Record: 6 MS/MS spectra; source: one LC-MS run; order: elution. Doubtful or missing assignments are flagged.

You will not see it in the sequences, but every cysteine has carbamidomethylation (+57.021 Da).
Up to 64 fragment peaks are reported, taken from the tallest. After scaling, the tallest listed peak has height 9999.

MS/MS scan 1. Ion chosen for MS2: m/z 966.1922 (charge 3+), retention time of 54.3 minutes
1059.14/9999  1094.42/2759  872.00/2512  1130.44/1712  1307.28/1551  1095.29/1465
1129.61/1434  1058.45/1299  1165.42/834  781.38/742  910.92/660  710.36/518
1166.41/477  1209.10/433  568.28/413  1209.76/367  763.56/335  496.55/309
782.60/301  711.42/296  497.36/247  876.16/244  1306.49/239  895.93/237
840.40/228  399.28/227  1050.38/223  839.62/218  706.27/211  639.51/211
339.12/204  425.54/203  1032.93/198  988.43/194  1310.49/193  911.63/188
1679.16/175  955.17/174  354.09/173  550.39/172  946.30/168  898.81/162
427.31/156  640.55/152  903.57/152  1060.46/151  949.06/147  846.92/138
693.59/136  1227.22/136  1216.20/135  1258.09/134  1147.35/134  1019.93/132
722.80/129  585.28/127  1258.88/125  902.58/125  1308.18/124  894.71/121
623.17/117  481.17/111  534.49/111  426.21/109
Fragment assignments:
m/z 839.62: y18 2+
m/z 910.92: y20 2+ +AA
m/z 1058.45: y23 2+ +PQA
m/z 706.27: y23 3+
m/z 1094.42: y24 2+ +A
m/z 1129.61: y25 2+ +A
m/z 1165.42: y26 2+ +A
m/z 1209.10: y27 2+ +S
m/z 1306.49: y29 2+ +PV
m/z 568.28: b7
m/z 639.51: b8 +A
m/z 710.36: b9 +A
m/z 781.38: b10 +A
m/z 763.56: b10-H2O
m/z 1130.44: b14-H2O
m/z 840.40: b21-H2O 2+
m/z 876.16: b22-H2O 2+
m/z 711.42: b9 13C
Shortlist:
  AAAAPVSAAAPQAAAPAPAAAAPKGASEEAVLK (90%)
Theoretical neutral mass: 2895.5454 Da
Explained intensity: 36%
Bonds covered: 8 of 32

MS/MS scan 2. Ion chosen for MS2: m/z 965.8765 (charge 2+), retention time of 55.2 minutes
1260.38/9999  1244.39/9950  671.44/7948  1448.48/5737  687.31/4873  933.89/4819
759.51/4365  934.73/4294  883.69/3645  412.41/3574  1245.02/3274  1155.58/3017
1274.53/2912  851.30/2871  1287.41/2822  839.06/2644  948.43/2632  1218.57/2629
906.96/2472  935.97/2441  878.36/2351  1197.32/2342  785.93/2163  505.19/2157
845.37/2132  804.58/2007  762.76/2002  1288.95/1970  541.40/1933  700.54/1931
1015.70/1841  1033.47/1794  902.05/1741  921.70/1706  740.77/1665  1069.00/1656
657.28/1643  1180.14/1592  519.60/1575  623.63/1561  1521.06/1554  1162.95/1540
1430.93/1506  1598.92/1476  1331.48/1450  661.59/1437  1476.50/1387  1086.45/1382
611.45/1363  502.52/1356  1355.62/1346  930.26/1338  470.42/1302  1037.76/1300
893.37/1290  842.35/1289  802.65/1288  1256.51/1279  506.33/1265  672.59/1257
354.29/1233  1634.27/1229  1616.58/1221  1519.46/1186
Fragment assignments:
m/z 657.28: y6
m/z 845.37: y8 +GM
m/z 1033.47: y10 +MG
m/z 1244.39: y13 +PGG
m/z 1448.48: y15 +GM(ox)
m/z 1519.46: y16 +A
m/z 1616.58: y17 +P
m/z 412.41: b4
m/z 687.31: b7 +AGM(ox)
m/z 1086.45: b12
m/z 1274.53: b14 +GM
m/z 1331.48: b15 +G
m/z 883.69: b19 2+
m/z 1256.51: b14-H2O
Shortlist:
  KDAPAGM(ox)PGGMGGMGGMDMM(ox) (45%)
  KDAPAGM(ox)PGGMGGMGGMDM(ox)M (15%)
  KDAPAGMPGGM(ox)GGMGGMDMM(ox) (15%)
  KDAPAGM(ox)PGGMGGMGGM(ox)DMM (10%)
The site of the modification is ambiguous.
Species: Rhizobium leguminosarum

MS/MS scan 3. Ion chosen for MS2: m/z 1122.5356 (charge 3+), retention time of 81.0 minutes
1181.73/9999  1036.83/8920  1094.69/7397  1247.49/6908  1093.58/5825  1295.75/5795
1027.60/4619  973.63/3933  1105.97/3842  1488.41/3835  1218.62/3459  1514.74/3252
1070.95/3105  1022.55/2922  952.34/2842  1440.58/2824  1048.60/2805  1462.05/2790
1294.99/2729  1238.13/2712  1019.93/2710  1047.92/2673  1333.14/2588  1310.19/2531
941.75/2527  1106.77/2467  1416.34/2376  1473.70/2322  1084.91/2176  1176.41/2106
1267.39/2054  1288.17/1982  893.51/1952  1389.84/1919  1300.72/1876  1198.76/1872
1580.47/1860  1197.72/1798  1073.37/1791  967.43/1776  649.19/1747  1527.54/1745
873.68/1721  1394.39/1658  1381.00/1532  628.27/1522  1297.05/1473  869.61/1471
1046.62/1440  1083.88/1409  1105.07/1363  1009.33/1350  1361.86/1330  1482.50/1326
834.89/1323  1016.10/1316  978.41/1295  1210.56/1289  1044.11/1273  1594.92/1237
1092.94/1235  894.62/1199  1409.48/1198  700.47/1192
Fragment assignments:
m/z 1094.69: y9
m/z 1181.73: y10 +S
m/z 1514.74: y13 +GYL
m/z 893.51: y15 2+ +DR
m/z 967.43: y16 2+ +F
m/z 1197.72: y20 2+
m/z 1247.49: y21 2+ +V
m/z 1297.05: y22 2+ +V
m/z 1482.50: y25 2+ +ELE
m/z 873.68: b8
m/z 1036.83: b18 2+
m/z 1389.84: b24 2+
m/z 1440.58: b25 2+ +T
m/z 1027.60: b18-H2O 2+
m/z 1488.41: b26-H2O 2+
Shortlist:
  TAETELEVVEGM(ox)QFDRGYLSPYFVTNPEK (90%)
Theoretical neutral mass: 3364.5809 Da
Explained intensity: 36%
Bonds covered: 12 of 28

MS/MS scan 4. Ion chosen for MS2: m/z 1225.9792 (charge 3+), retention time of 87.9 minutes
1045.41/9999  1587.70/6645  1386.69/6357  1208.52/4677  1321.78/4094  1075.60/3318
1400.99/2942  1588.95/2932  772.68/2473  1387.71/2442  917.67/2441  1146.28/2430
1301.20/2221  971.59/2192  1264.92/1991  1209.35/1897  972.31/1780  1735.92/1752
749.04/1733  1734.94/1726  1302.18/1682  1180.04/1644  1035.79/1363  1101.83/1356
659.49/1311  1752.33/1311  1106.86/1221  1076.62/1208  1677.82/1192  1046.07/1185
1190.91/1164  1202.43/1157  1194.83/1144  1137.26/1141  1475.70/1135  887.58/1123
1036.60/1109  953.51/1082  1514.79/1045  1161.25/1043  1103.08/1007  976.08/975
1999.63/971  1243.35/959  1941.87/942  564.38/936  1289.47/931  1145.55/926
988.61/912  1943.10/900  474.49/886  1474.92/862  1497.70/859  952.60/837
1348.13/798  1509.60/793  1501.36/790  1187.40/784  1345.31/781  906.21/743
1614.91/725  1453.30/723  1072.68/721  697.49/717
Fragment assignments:
m/z 659.49: y6
m/z 772.68: y7 +L
m/z 887.58: y8 +D
m/z 988.61: y9 +T
m/z 1075.60: y10 +S
m/z 1386.69: y13 +PTL
m/z 1514.79: y14 +Q
m/z 1677.82: y15 +Y
m/z 1734.94: y16 +G
m/z 917.67: y17 2+ +V
m/z 1045.41: y20 2+ +PSA
m/z 1101.83: y21 2+ +I
m/z 1180.04: y22 2+ +R
m/z 1208.52: y23 2+ +G
m/z 1264.92: y24 2+ +L
m/z 1614.91: y31 2+
m/z 1474.92: b14
m/z 1587.70: b15 +I
m/z 1145.55: b22 2+
m/z 1301.20: b25 2+ +PTL
m/z 1509.60: b29 2+
m/z 1072.68: b21-H2O 2+
m/z 971.59: b19 2+ or y9-NH3
m/z 1076.62: y10 13C
m/z 1387.71: y13 13C
m/z 1735.92: y16 13C
Shortlist:
  FTQANSEVSALLGRIPSAVGYQPTLSTDLGGLQER (99%)
Theoretical neutral mass: 3674.8904 Da
Explained intensity: 56%
Bonds covered: 16 of 34

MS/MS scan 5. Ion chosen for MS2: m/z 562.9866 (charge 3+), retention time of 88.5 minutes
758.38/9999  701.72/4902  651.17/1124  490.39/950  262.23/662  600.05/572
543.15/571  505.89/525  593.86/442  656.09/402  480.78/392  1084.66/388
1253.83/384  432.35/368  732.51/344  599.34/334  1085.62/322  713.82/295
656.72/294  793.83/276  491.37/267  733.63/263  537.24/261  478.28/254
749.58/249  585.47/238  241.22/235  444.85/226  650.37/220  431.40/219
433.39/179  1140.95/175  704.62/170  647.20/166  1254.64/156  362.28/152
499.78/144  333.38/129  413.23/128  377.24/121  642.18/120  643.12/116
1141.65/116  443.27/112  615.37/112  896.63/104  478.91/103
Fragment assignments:
m/z 262.23: y2 +SR
m/z 490.39: y4 +LD
m/z 732.51: y6 +EI
m/z 444.85: y7 2+ +R
m/z 537.24: y9 2+ +IA
m/z 651.17: y11 2+ +DI
m/z 701.72: y12 2+ +T
m/z 758.38: y13 2+ +I
m/z 505.89: y13 3+
m/z 793.83: y14 2+ +A
m/z 478.28: b9 2+
m/z 1084.66: b10 +E
m/z 543.15: b10 2+
m/z 599.34: b11 2+ +I
m/z 656.09: b12 2+ +L
m/z 713.82: b13 2+ +D
m/z 585.47: y5-H2O
m/z 491.37: y4 13C
m/z 1085.62: b10 13C
Shortlist:
  TAITDIIAREILDSR (99%)
Theoretical neutral mass: 1685.9312 Da
Explained intensity: 79%
Bonds covered: 11 of 14
Species: Rhizobium leguminosarum

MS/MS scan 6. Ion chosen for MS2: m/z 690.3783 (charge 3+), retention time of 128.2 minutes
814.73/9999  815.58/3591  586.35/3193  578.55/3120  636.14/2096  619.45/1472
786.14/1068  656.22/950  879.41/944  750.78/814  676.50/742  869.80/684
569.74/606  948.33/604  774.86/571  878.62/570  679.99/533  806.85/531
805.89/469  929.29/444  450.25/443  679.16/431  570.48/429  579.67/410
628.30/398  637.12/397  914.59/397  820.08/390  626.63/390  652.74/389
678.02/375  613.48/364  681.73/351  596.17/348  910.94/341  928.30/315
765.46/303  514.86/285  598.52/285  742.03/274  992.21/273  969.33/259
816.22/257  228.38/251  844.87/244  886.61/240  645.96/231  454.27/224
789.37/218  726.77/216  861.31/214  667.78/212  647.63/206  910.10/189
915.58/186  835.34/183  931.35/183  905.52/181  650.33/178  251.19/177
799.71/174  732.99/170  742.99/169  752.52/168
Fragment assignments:
m/z 578.55: y10 2+
m/z 636.14: y11 2+ +D
m/z 750.78: y13 2+ +ND
m/z 786.14: y14 2+ +A
m/z 814.73: y15 2+ +G
m/z 878.62: y16 2+ +K
m/z 619.45: y17 3+ +V
m/z 570.48: b6
m/z 914.59: b9 +NDD
m/z 586.35: b11 2+ +QE
m/z 656.22: a7
m/z 915.58: b9 13C
Shortlist:
  ITVKGANDDQEAGINIVRR (99%)
Theoretical neutral mass: 2068.1025 Da
Explained intensity: 54%
Bonds covered: 8 of 18

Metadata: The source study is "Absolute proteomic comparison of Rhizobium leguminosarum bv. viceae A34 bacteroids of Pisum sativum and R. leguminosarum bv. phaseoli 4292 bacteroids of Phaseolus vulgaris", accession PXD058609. Bacteroid proteomes of near isogenic Rhizobium leguminosarum strains were compared between pea nodules (bv. viciae A34) and common bean nodules (bv. phaseoli 4292). Absolute protein abundance was measured with a Hi3 spike-in standard, using three biological replicates each run three times. The sample: material: root nodule bacteroids. The proteins had been digested by trypsin. For these measurements the instrument was LTQ Orbitrap and fragmentation was done by CID. Fragments were measured at unit resolution, so match them within 0.5 m/z.